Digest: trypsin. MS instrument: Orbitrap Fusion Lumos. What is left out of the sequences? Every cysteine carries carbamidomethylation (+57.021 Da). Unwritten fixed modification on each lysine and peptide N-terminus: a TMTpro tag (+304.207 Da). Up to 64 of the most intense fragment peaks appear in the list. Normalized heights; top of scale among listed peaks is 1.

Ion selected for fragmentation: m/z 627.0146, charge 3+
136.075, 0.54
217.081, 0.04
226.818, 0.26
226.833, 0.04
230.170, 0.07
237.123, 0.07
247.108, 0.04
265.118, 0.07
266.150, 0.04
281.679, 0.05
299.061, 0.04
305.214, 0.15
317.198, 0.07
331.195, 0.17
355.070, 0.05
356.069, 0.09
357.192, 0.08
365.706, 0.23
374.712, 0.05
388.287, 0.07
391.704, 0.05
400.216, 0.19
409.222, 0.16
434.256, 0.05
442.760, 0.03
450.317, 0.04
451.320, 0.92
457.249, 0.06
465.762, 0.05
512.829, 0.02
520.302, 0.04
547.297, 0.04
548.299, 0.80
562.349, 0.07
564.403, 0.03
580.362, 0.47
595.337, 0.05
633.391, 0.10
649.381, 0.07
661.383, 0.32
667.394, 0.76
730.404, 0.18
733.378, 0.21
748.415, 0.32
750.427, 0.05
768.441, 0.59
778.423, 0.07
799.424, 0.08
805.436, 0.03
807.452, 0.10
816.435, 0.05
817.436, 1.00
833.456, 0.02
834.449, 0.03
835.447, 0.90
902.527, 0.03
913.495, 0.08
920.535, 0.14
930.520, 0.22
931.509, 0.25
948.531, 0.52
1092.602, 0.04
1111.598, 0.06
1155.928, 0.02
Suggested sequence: T(+27.99)NLSSLYTSEK (0.90)
Modified residues: formylation on T1 | Chemical formula: C70[13C]14H137N15[15N]4O28 | Error: -0.6 ppm | Bonds covered: 10 of 10 | Order not shown by the fragments: none
Labelled peaks: 817.436: b5-H2O; 451.320: y1; 835.447: b5; 548.299: b2; 667.394: y3; 768.441: y4; 136.075: imm(Y); 948.531: b6; 580.362: y2; 748.415: b4; 661.383: b3; 931.509: y5; 930.520: b6-H2O; 730.404: b4-H2O; 305.214: cleaved tag; 920.535: a6; 633.391: a3; 807.452: a5; 913.495: y5-H2O; 237.123: internal YT-CO; 265.118: internal YT; 562.349: y2-H2O; 649.381: y3-H2O; 1111.598: b7; 457.249: y5-H2O^2+; 750.427: y4-H2O; 434.256: b1; 281.679: y2-H2O^2+; 247.108: internal YT-H2O; 520.302: a2; 217.081: internal SE